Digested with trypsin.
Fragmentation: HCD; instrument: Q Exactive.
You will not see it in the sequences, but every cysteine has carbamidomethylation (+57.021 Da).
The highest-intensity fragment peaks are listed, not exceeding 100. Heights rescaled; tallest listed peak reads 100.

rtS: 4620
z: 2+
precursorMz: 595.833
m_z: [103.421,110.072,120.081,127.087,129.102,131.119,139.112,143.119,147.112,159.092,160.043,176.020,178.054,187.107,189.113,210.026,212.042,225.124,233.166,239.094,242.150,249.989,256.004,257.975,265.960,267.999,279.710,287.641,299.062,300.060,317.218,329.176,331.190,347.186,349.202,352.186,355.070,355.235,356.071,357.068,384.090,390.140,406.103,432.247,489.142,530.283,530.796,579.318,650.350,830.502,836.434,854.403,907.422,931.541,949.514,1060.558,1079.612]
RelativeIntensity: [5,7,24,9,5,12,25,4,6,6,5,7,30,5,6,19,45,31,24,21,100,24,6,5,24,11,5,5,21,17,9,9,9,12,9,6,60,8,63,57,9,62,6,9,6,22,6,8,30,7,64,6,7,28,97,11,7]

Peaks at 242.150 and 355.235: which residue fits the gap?
Taking the difference yields 113.085, in agreement with leucine or isoleucine (L/I), residue mass 113.084.

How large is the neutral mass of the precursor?
In daltons, 1189.651, from (m/z − 1.00728) × 2.

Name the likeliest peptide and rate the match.
IQLWAFDAVK 99%

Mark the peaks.
ion	m/z
y1	147.11
y3	317.22
y4	432.25
y5	579.32
y6	650.35
y7	836.43
y8	949.51
b2	242.15
b3	355.24
y1-H2O	129.10
y9-NH3	1060.56
y9-H2O^2	530.28
b2-NH3	225.12
F immonium	120.08
W immonium	159.09